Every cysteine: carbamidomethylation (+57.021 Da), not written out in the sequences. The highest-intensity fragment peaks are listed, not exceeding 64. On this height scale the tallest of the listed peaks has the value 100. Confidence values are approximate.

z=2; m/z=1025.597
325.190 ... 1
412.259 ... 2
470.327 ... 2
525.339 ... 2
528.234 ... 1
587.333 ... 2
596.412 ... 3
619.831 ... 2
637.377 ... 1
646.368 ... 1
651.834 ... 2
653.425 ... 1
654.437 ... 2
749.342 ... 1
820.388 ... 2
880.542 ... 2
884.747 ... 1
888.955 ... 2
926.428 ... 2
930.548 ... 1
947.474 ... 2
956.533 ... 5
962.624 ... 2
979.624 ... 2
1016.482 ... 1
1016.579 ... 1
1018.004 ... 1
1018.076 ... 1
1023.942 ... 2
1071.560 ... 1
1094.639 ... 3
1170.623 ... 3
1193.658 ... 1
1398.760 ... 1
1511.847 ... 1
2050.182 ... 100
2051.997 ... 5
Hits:
#1 GVKALAINLVDPAAAGTVIEK (90%)
PTMs: none | Elemental formula: C92H160N24O28 | Calculated mass: 2049.1834 Da | Protein: D-galactose/methyl-galactoside binding periplasmic protein MglB (mglB, P0AEE5) | Stretches of unproven order: G1-I7, N8-L9, P12-A15, G16-K21
Fragment matches: 956.53 [y10]; 1170.62 [y12]; 1094.64 [b11]; 880.54 [b9]; 979.62 [b10]; 653.43 [b7]; 1071.56 [y11]; 1016.58 [p-H2O++]; 646.37 [y6]

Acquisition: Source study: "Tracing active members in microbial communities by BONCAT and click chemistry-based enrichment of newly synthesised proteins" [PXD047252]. The study covers Saccharomyces cerevisiae and Escherichia coli str. K-12 substr. W3110. The sample: extract: newly synthesised protein eluate (amino acid-blocked streptavidin beads). The peptides come from proteins digested with trypsin. The instrument used was Bruker Daltonics timsTOF series.